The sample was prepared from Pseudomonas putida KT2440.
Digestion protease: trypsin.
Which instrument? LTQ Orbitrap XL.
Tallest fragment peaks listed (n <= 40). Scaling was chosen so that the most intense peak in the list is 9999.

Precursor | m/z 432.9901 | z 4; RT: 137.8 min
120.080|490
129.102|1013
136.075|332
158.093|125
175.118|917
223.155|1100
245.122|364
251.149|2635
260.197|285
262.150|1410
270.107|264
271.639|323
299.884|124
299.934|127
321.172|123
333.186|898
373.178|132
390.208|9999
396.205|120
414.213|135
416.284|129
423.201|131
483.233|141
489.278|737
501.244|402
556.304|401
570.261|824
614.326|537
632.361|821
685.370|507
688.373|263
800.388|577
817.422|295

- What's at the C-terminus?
  Arginine, R.

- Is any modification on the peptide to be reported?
  No modification to report.

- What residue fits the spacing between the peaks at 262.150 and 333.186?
  A difference of 71.036 is observed; it matches alanine (A), residue mass 71.037.

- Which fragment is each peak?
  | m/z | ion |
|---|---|
| 175.118 | y1 +R |
| 262.150 | y2 +S |
| 333.186 | y3 +A |
| 390.208 | y4 +G |
| 489.278 | y5 +V |
| 688.373 | y8 +GAA |
| 251.149 | b2 +HL |
| 414.213 | b3 +Y |
| 501.244 | b4 +S |
| 614.326 | b5 +L |
| 685.370 | b6 +A |
| 800.388 | b7 +D |
| 158.093 | y1-NH3 |
| 245.122 | y2-NH3 |
| 373.178 | y4-NH3 |
| 396.205 | b3-H2O |
| 483.233 | b4-H2O |
| 223.155 | a2 |
| 136.075 | imm. Y |

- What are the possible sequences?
  HLYSLADKLGAAVGASR (secure)

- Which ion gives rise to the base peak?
  At m/z 390.208 the ion is y4, which denotes the last 4 residues (GASR), charge 1+.

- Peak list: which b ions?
  b2, b3, b4, b5, b6 and b7.

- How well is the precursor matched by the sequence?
  Against the calculated m/z of 432.9902, the error is -0.3 ppm.